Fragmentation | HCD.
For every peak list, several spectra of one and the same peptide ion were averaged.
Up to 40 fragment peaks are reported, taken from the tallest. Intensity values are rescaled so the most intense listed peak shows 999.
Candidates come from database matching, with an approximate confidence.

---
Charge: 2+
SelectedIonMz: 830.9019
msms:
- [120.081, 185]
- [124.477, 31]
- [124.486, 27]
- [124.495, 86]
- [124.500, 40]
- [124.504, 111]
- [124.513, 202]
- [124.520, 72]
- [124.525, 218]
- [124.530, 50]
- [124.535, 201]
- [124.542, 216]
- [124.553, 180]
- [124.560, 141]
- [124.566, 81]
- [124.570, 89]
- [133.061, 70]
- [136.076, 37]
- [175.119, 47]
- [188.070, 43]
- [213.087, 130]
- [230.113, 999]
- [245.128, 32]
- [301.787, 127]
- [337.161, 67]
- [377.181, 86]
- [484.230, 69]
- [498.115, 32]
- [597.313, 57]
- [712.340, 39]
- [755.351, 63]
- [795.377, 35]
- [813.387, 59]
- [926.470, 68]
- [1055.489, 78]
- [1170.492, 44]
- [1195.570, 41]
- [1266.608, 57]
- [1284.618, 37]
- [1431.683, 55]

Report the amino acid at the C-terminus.
Asparagine, symbol N.

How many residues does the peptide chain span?
A total of 15 residues.

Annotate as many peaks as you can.
immonium F 120.081
y1 133.061
y2-NH3 213.087
y2 230.113
int. FP 245.128
b3 337.161
y3 377.181
b4 484.230
b5 597.313
b6 712.340
y14++ 795.377
b7 813.387
b8 926.470
b11-H2O 1195.570
b12-H2O 1266.608
b12 1284.618
b13 1431.683

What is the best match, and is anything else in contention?
AQHFIDTLEGTAFPN - high